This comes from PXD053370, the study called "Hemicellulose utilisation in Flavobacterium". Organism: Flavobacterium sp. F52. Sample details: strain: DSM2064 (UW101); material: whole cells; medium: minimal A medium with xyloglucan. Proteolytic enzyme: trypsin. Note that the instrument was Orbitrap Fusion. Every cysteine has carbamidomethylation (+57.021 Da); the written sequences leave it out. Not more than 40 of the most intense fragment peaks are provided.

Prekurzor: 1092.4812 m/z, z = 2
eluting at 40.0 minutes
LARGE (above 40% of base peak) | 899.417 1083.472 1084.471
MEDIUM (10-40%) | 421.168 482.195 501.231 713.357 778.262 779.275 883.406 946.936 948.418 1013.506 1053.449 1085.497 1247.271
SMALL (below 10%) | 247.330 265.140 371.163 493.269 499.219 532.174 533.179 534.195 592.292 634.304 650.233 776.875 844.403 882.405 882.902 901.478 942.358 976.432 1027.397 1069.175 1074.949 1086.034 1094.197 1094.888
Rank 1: QYEMNEFTEIGETIQHQS, probability 0.90
Mods: none; Molecular formula: C93H138N24O35S; Monoisotopic mass: 2182.9477 Da; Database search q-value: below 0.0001; Neutral mass: 2182.948 Da
Matched peaks: y3 = 371.163, b3 = 421.168, y4-17 = 482.195, y4 = 499.219, b4-18 = 534.195, y6 = 713.357, b6-17 = 778.262, y15^2 = 882.405, y15^2+i = 882.902, y15^2+2i = 883.406, y8 = 899.417, b7 = 942.358, y16^2 = 946.936, p-18^2 = 1083.472